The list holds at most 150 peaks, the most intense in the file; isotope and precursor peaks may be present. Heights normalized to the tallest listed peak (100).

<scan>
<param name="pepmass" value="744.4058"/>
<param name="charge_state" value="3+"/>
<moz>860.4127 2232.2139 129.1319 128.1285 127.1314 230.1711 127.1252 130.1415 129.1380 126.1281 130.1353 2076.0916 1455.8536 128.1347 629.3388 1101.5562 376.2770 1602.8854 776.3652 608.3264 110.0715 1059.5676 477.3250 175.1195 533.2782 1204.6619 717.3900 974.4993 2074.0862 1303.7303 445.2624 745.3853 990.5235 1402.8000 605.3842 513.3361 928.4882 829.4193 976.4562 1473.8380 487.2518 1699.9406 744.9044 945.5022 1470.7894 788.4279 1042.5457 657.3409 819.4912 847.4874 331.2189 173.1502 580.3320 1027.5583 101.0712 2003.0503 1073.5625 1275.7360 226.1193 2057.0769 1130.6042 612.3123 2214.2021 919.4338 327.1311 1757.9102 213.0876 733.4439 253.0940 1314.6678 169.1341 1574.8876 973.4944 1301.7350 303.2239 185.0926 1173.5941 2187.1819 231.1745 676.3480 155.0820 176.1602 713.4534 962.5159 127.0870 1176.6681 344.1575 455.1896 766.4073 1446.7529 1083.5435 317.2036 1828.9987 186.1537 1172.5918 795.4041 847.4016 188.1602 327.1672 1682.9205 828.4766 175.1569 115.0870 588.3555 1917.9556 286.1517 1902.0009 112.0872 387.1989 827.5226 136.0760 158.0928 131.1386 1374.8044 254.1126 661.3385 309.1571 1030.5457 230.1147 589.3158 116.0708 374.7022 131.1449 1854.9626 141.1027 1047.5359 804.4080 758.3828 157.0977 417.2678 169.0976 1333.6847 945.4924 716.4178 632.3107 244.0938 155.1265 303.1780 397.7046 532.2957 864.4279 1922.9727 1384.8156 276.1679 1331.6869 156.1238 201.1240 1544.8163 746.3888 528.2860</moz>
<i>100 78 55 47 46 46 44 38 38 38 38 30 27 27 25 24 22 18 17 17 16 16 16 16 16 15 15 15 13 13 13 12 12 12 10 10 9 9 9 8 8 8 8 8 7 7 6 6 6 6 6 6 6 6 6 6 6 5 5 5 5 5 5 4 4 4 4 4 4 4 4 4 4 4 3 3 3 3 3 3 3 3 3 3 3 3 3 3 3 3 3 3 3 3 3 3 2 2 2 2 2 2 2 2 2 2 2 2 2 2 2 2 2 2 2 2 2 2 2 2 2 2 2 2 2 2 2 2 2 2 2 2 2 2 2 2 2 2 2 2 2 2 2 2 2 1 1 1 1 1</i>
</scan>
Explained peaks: 175.1195: y1 +R; 303.1780: y2 +Q; 629.3388: y5 +PQT; 758.3828: y6 +E; 829.4193: y7 +A; 928.4882: y8 +V; 1027.5583: y9 +V; 1384.8156: y10 +K[+229.1629]; 1455.8536: y11 +A; 331.2189: b1 +[+229.1629]-T; 533.2782: b3 +SD; 661.3385: b4 +Q; 776.3652: b5 +D; 847.4016: b6 +A; 1204.6619: b7 +K[+229.1629]; 1303.7303: b8 +V; 1402.8000: b9 +V; 1473.8380: b10 +A; 1602.8854: b11 +E; 1699.9406: b12 +P; 158.0928: y1-NH3; 286.1517: y2-NH3; 387.1989: y3-NH3; 612.3123: y5-NH3; 1682.9205: b12-NH3; 303.2239: a1; 1176.6681: a7; 1275.7360: a8; 1374.8044: a9; 1574.8876: a11; 309.1571: internal-PQT-H2O; 327.1672: internal-PQT; 101.0712: immonium Q; 112.0872: immonium R-NH3; 230.1711: intact tag; 126.1281: reporter ion; 127.1252: reporter ion; 127.1314: reporter ion; 128.1285: reporter ion; 128.1347: reporter ion; 129.1319: reporter ion; 129.1380: reporter ion; 130.1353: reporter ion; 130.1415: reporter ion; 131.1386: reporter ion; 131.1449: reporter ion; 231.1745: intact tag isotope
Likeliest peptide: [+229.1629]-TSDQDAK[+229.1629]VVAEPQTQR
P(correct): 99%
PTMs: a TMT 6/10/11-plex tag on the N-terminus and a TMT 6/10/11-plex tag on K7 | Chemical formula: C88[13C]8H161N25[15N]2O33 | Share of listed intensity explained: 49% | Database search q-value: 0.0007 | Organism: Homo sapiens | Measured neutral mass: 2230.196 Da | Order not shown by the fragments: S2-D3, Q13-T14

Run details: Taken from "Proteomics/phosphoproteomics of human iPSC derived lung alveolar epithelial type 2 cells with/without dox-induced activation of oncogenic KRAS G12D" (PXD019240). Material from Homo sapiens was analysed. The sample: strain: iPSC line with NKX2-1 GFP and SFTPC tdTomato reporters; material: iPSC-derived alveolar epithelial type 2 cells; genotype: doxycycline-inducible KRAS G12D in AAVS1; extract: whole proteome; tmt mix: doxycycline vs vehicle. Digestion: trypsin. For these measurements the instrument was Q Exactive HF-X. The peak lists were processed by MaxQuant, which moves fragments of known charge to their 1+ m/z.